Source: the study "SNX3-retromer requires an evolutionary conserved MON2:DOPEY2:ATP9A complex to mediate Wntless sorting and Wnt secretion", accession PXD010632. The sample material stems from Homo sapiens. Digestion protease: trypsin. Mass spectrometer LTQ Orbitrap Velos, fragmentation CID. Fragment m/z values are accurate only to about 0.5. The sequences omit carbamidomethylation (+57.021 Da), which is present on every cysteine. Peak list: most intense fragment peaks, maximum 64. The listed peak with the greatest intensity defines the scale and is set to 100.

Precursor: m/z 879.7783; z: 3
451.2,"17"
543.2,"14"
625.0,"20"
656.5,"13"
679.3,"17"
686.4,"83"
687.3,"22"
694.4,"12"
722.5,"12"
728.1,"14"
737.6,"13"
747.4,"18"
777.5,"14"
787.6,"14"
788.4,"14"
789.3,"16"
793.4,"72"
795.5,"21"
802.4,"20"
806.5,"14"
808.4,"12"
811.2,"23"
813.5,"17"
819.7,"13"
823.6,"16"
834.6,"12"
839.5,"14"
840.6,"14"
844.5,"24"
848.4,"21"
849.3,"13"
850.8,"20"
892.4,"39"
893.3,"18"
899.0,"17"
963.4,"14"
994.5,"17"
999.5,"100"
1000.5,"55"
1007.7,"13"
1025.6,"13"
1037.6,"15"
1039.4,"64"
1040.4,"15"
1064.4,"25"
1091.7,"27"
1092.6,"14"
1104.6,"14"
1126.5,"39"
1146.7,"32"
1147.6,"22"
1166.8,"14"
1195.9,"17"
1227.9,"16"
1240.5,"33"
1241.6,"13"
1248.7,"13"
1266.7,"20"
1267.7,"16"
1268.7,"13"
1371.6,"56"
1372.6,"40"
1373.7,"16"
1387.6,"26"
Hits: {"GHNGWVTQIATTPQFPDMILSASR[Label:13C(6)15N(4)]": "probable"}
Modified residues: a heavy SILAC label on R24; Molecular formula: C110[13C]6H179N29[15N]4O35S; Monoisotopic mass: 2636.3045 Da; Precursor error: +3.3 ppm; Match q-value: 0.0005; Protein match: Small ribosomal subunit protein RACK1 (RACK1, P63244); Species: Homo sapiens; Precursor neutral mass: 2636.313 Da
Peak assignments: 543.2 = y5+, 625.0 = b12-H2O++, 656.5 = y6+, 686.4 = y12++, 787.6 = y14++ or y7+, 999.5 = y9+, 1000.5 = y9+ 13C, 1064.4 = b10+, 1104.6 = b20++, 1146.7 = y10+, 1147.6 = y10+ 13C, 1266.7 = b12+, 1267.7 = b12+ 13C, 1371.6 = y12+, 1372.6 = y12+ 13C